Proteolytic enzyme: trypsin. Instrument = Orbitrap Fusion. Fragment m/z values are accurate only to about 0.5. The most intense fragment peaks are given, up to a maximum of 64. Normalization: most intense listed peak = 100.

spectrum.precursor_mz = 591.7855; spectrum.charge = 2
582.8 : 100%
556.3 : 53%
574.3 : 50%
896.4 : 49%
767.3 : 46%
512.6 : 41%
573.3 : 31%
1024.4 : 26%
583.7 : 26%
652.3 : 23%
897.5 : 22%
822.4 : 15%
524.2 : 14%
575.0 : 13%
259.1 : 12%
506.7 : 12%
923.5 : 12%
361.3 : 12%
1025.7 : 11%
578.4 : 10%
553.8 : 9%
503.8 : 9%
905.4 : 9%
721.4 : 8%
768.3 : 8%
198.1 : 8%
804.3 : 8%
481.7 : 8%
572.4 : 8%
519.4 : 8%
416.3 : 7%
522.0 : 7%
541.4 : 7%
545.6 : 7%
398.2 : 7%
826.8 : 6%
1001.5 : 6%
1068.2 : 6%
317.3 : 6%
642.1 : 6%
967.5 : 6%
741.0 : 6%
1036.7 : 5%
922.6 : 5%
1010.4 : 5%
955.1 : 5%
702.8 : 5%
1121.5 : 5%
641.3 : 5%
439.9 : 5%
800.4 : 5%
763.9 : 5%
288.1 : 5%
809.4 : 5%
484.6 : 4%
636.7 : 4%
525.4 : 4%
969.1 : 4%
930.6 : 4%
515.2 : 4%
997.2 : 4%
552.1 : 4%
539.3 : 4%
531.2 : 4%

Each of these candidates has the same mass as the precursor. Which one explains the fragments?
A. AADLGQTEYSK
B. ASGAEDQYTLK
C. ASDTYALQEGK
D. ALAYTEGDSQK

Candidate B: ASGAEDQYTLK. Ion types: b and y; matched: 2 for A, 15 for B, 6 for C and 3 for D.

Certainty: 0.99
Interpreted peaks:
361.3  y3
524.2  y4
652.3  y5
767.3  y6
896.4  y7
967.5  y8
1024.4  y9
512.6  y9 2+
556.3  y10 2+
416.3  b5
531.2  b6
822.4  b8
923.5  b9
503.8  y9-H2O 2+
198.1  b3-H2O
398.2  b5-H2O
641.3  b7-H2O
804.3  b8-H2O
905.4  b9-H2O
259.1  a4
582.8  prec-H2O 2+
525.4  y4 M+1
768.3  y6 M+1
897.5  y7 M+1